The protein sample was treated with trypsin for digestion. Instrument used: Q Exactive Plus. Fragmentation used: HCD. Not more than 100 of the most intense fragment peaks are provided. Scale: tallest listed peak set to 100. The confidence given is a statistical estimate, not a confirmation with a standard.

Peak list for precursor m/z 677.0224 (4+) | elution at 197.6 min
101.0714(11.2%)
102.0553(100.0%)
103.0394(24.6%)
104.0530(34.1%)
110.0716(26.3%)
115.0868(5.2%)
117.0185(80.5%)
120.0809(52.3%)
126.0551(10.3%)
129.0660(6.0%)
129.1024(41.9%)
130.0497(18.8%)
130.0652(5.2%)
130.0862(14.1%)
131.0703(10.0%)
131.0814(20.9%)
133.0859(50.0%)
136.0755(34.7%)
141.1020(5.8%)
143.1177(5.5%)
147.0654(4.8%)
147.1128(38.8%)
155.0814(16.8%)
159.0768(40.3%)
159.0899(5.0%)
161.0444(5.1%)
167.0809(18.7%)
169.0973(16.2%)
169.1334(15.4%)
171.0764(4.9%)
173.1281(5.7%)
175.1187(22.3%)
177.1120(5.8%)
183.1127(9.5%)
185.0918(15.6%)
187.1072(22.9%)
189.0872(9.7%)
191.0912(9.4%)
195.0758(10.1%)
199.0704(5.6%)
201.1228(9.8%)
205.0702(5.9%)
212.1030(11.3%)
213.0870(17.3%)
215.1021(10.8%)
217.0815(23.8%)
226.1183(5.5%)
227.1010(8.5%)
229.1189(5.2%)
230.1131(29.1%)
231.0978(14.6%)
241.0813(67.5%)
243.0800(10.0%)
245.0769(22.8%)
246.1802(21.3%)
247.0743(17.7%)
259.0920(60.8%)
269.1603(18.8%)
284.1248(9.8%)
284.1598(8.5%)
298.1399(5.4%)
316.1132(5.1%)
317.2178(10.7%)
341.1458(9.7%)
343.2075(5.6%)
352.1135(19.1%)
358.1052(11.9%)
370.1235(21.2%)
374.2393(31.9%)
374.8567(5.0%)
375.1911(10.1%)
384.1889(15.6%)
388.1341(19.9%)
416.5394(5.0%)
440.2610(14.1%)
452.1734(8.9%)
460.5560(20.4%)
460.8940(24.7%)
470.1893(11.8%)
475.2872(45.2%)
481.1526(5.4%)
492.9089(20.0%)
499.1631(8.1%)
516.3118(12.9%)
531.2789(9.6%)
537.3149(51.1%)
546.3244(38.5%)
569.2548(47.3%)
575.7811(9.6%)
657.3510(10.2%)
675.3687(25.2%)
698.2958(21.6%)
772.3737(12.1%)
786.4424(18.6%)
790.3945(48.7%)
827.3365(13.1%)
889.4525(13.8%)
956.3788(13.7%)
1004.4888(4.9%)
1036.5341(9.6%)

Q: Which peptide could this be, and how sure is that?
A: GDLS(+79.97)DVEEEEEEEMDVDEATGAVK
Match confidence: secure
Alternative assignments: n/a

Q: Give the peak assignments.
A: 147.1128 y1, 246.1802 y2, 317.2178 y3, 374.2393 y4, 475.2872 y5, 546.3244 y6, 675.3687 y7, 790.3945 y8, 1004.4888 y10, 129.1024 y1-18, 130.0862 y1-17, 657.3510 y7-18, 470.1893 b5-98, 569.2548 b6-98, 698.2958 b7-98, 827.3365 b8-98, 956.3788 b9-98, 212.1030 int(ATG-18), 230.1131 int(ATG), 316.1132 int(DEA), 370.1235 int(EEE-18), 388.1341 int(EEE), 102.0553 imm E, 104.0530 imm M

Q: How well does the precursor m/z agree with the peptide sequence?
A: The mass error is +5.0 ppm, as the calculated m/z is 677.0190.

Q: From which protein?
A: Paired amphipathic helix protein Sin3a (SIN3A, Q96ST3), residues 829 to 852.